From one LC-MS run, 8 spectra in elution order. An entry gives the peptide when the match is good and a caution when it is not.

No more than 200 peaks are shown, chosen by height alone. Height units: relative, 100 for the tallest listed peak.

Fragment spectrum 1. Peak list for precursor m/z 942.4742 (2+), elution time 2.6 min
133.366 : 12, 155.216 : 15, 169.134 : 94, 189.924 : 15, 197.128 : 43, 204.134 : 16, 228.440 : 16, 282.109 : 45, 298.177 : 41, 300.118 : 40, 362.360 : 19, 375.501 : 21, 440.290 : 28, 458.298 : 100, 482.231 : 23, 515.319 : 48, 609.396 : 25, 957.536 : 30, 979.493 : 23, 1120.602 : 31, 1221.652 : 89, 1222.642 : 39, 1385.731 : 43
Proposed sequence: DSPVTYTYDQAK[+57.0215]PTIK (very low, 20%); alternatively DSPVTYTYD[+57.0215]QAKPTIK (very low, 15%)
Fragment matches for the leading candidate:
169.134 internal PV-CO
197.128 internal PV
282.109 b3-H2O
298.177 internal PVT
300.118 b3
440.290 y4-H2O
458.298 y4
482.231 b5-H2O
957.536 y8
1120.602 y9
1221.652 y10

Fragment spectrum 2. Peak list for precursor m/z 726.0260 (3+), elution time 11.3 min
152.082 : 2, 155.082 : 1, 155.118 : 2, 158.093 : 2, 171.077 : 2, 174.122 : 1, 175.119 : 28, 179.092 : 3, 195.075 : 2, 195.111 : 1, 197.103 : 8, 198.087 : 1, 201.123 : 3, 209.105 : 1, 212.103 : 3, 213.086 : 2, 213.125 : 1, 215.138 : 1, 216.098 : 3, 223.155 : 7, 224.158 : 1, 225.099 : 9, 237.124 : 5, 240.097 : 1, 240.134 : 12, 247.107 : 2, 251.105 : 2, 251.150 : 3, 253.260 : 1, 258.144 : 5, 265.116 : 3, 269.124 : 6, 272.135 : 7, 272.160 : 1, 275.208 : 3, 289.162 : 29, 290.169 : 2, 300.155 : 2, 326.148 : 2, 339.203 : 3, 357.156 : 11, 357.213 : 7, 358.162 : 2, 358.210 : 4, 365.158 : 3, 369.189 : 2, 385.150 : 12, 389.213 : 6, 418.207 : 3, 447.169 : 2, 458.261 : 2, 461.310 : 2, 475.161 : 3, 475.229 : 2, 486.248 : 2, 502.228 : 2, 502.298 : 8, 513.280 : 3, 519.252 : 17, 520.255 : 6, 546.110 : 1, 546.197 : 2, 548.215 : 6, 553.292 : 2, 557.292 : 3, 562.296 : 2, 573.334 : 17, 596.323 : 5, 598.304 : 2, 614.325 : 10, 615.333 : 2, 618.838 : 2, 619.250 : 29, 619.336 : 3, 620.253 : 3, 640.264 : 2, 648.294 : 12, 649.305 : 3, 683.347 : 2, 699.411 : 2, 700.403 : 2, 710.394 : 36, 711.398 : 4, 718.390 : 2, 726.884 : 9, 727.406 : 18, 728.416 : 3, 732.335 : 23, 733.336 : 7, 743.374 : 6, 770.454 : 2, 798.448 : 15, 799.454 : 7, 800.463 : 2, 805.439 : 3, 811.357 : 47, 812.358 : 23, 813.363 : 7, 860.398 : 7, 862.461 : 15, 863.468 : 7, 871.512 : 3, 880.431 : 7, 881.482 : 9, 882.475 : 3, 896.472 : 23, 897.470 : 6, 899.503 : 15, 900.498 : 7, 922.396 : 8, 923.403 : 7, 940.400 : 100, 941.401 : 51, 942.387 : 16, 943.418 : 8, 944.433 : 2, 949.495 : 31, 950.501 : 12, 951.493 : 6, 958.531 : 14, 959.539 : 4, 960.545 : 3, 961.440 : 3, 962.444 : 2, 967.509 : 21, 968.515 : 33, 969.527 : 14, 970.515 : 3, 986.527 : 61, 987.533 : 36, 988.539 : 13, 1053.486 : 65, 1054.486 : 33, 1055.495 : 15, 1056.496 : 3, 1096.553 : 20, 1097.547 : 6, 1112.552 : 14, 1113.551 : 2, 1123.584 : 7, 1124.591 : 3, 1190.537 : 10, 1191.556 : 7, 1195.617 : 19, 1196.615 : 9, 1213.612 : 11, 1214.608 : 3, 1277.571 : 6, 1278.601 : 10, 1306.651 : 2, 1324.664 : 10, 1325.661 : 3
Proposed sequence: [+57.0215]-ERGITIATSHIEYETENR (very low, 30%); alternatively E[+57.0215]RGITIATSHIEYETENR (very low, 15%)
Fragment matches for the leading candidate:
158.093 y1-NH3
175.119 y1
197.103 internal SH-CO
215.138 internal IT
223.155 internal HI-CO
224.158 internal HI-CO M+1
225.099 internal SH
251.150 internal HI
272.135 y2-NH3
272.160 internal GIT
289.162 y2
326.148 b2-NH3
418.207 y3
502.228 y4-NH3
513.280 b4
519.252 y4
520.255 y4 M+1
553.292 b10-H2O 2+
562.296 b10 2+
614.325 b5
615.333 b5 M+1
618.838 b11 2+
619.336 b11 2+ M+1
648.294 y5
770.454 a7
798.448 b7
799.454 b7 M+1
800.463 b7 M+2
811.357 y6
812.358 y6 M+1
813.363 y6 M+2
880.431 y15-NH3 2+
881.482 b8-H2O
899.503 b8
900.498 b8 M+1
922.396 y7-H2O
923.403 y7-H2O M+1
940.400 y7
941.401 y7 M+1
958.531 a9
959.539 a9 M+1
960.545 a9 M+2
968.515 b9-H2O
986.527 b9
987.533 b9 M+1
988.539 b9 M+2
1053.486 y8
1054.486 y8 M+1
1055.495 y8 M+2
1056.496 y8 M+3
1123.584 b10
1124.591 b10 M+1
1190.537 y9
1277.571 y10

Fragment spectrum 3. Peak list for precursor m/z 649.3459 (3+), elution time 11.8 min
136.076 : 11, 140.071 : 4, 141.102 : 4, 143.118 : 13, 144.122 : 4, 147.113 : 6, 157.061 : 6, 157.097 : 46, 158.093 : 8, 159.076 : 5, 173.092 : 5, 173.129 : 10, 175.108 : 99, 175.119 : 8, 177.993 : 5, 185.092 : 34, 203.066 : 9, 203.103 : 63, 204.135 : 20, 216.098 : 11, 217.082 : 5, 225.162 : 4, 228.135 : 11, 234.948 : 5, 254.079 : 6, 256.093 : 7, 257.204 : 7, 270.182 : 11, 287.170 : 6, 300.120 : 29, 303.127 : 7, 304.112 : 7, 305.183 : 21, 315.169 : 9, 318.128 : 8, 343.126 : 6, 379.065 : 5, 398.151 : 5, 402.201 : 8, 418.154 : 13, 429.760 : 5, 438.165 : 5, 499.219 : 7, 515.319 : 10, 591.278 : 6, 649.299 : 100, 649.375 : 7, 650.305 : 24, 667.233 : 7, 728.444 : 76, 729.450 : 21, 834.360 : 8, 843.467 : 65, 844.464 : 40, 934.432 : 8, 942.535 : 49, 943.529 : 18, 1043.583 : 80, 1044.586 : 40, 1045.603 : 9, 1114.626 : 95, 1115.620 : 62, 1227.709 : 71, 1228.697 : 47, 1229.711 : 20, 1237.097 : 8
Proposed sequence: not identified

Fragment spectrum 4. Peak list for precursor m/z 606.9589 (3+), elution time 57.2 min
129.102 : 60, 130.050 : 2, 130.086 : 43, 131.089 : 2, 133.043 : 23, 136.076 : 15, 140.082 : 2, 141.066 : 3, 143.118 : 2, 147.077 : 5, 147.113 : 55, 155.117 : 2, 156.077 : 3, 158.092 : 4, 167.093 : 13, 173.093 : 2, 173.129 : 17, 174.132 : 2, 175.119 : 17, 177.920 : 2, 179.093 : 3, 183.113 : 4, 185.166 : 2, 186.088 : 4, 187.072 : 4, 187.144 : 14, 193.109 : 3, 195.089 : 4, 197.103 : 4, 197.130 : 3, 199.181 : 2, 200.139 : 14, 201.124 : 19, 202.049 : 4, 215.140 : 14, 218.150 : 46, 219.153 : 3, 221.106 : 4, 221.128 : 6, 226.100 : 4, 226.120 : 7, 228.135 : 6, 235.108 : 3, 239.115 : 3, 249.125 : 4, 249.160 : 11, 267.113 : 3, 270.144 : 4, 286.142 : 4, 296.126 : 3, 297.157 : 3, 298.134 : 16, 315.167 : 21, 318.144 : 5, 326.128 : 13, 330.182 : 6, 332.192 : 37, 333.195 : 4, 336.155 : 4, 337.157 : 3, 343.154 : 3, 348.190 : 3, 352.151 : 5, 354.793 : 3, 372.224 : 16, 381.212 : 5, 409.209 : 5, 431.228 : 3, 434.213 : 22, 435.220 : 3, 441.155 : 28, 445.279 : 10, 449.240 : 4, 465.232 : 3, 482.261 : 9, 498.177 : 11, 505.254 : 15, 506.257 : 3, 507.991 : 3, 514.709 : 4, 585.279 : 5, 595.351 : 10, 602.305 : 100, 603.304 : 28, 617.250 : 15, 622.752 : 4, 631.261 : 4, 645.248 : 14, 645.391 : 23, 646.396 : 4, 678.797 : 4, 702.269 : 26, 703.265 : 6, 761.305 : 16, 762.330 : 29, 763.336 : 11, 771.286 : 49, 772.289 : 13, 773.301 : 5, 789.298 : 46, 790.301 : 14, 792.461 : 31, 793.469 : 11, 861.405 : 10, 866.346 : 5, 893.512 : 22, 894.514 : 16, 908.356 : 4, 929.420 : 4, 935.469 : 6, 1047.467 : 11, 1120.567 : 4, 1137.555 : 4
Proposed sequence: [+57.0215]-HMDGFGSHTFSLINAK (moderate, 80%); alternatively H[+57.0215]MDGFGSHTFSLINAK (very low, 5%)
Protein match: Catalase (katA, P77872)
Fragment matches for the leading candidate:
129.102 y1-H2O
130.086 y1-NH3
131.089 y1-NH3 M+1
147.113 y1
158.092 internal NA-CO
167.093 a1
186.088 internal NA
195.089 b1
200.139 y2-H2O
201.124 y2-NH3
218.150 y2
219.153 y2 M+1
221.128 internal TF-CO
228.135 internal IN
235.108 internal FS
239.115 internal HT
249.125 internal TF
298.134 a2
315.167 y3-NH3
318.144 internal TFS-H2O
326.128 b2
330.182 internal FSL-H2O
332.192 y3
333.195 y3 M+1
336.155 internal TFS
348.190 internal FSL
441.155 b3
445.279 y4
449.240 internal TFSL
498.177 b4
617.250 a5
631.261 b11 2+
645.248 b5
645.391 y6
646.396 y6 M+1
678.797 b12-H2O 2+
702.269 b6
761.305 a7
771.286 b7-H2O
772.289 b7-H2O M+1
789.298 b7
790.301 b7 M+1
792.461 y7
793.469 y7 M+1
893.512 y8
894.514 y8 M+1
908.356 b8-H2O

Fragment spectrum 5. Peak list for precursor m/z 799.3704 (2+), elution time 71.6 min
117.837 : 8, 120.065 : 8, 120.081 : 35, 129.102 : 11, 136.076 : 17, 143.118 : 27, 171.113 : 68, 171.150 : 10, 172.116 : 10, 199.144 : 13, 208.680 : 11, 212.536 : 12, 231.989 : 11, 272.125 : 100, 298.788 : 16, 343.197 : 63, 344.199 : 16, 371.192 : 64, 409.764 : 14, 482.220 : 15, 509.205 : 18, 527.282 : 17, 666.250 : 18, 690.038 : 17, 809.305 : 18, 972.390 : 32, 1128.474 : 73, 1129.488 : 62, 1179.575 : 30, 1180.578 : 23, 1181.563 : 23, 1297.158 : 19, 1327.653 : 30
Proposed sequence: VGDVVGVGC[+57.0215]FVN[+0.9840]SC[+57.0215]K (high, 85%)
Precursor error: -0.9 ppm
Intensity explained: 50%
Bonds covered: 6 of 14
Fragment matches:
120.081 F immonium
129.102 a2
171.150 internal VV-CO
199.144 internal VV
272.125 b3
343.197 a4
344.199 a4 M+1
371.192 b4
509.205 y4
527.282 b6
972.390 y8
1128.474 y10

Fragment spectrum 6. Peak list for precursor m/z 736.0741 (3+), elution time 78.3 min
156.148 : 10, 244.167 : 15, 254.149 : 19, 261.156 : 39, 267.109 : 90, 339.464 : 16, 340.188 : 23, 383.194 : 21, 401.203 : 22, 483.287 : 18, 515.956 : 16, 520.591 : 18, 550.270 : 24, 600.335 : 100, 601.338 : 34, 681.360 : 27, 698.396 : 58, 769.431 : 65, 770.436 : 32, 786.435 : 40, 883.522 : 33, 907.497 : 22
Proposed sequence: HESITLKN[+0.9840]GLQVVSVPLENK (moderate, 80%); alternatively HESITLKNGLQ[+0.9840]VVSVPLENK (very low, 5%)
Fragment matches for the leading candidate:
261.156 y2
267.109 b2
340.188 internal PLE
600.335 y5
601.338 y5 M+1
681.360 b6
786.435 y7

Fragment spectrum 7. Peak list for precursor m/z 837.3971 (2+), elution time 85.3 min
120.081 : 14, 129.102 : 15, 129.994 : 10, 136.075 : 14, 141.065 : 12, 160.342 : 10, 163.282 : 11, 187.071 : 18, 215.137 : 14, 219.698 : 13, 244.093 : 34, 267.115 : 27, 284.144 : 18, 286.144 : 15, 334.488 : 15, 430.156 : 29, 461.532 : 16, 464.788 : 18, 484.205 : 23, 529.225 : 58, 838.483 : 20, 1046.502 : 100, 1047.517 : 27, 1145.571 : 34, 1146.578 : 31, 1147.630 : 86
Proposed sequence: N[+0.9840]AGADVVGGDDLAEEIK (high, 90%)
Precursor error: +0.3 ppm
Intensity explained: 47%
Bonds covered: 5 of 16
Protein match: Large ribosomal subunit protein uL1 (rplA, P56029)
Fragment matches:
129.102 y1-H2O
187.071 b2
244.093 b3
430.156 b5
529.225 b6
1046.502 y10
1145.571 y11
1146.578 y11 M+1

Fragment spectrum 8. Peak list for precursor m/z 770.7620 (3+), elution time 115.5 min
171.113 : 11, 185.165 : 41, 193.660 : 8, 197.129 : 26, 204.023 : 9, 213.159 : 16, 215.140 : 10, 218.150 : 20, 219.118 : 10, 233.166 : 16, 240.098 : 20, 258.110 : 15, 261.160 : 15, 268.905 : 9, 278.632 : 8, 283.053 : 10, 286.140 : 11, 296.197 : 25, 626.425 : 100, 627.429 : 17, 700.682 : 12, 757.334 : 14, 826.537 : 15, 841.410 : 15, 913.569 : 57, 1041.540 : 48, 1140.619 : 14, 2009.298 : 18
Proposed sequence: LFISHQN[+0.9840]SLVEQSSIPVVIAK (moderate, 80%); alternatively LFISHQ[+0.9840]NSLVEQSSIPVVIAK (very low, 10%)
Protein match: Universal stress protein HP_0031 (HP_0031, P64649)
Fragment matches for the leading candidate:
185.165 internal LV-CO
197.129 internal PV
213.159 internal LV
218.150 y2
233.166 a2
240.098 internal EQ-H2O
258.110 internal EQ
261.160 b2
296.197 internal PVV
626.425 y6
627.429 y6 M+1
826.537 y8
841.410 b7
913.569 y9
1041.540 b9
1140.619 b10

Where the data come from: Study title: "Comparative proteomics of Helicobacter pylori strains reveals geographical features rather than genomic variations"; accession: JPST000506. The sample: organism: Helicobacter pylori. Digestion enzyme: trypsin.